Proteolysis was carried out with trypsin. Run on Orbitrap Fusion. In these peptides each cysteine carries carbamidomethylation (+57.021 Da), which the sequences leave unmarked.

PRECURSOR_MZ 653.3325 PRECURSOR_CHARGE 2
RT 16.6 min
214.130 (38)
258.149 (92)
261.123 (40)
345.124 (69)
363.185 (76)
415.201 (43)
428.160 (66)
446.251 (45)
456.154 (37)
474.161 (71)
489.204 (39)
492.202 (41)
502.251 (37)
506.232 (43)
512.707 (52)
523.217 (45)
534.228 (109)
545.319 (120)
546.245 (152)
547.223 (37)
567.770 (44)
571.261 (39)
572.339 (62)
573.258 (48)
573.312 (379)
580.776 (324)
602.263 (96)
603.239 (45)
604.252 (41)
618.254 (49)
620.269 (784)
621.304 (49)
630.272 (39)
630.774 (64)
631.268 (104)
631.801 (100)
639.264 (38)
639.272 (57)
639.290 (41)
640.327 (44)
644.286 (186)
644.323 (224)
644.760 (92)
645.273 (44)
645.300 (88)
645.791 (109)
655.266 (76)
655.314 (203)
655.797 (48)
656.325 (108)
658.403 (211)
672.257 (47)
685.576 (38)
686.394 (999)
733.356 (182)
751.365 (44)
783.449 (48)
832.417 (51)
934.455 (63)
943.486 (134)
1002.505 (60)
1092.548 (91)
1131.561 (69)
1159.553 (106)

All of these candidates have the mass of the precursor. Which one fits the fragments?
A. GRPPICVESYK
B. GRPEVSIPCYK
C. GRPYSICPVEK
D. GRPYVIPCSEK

The answer is D, GRPYVIPCSEK.

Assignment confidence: 99%
Fragment assignments: 363.185 is y3 +SEK, 523.217 is y4 +C, 620.269 is y5 +P, 733.356 is y6 +I, 832.417 is y7 +V, 1092.548 is y9 +PY, 214.130 is b2 +GR, 573.312 is b5 +PYV, 686.394 is b6 +I, 783.449 is b7 +P, 943.486 is b8 +C, 1159.553 is b10 +SE, 258.149 is y2-18, 602.263 is y5-18, 603.239 is y5-17, 545.319 is a5, 658.403 is a6, 1131.561 is a10, 644.323 is parent-18^2, 261.123 is internal PY, 345.124 is internal PCS, 474.161 is internal PCSE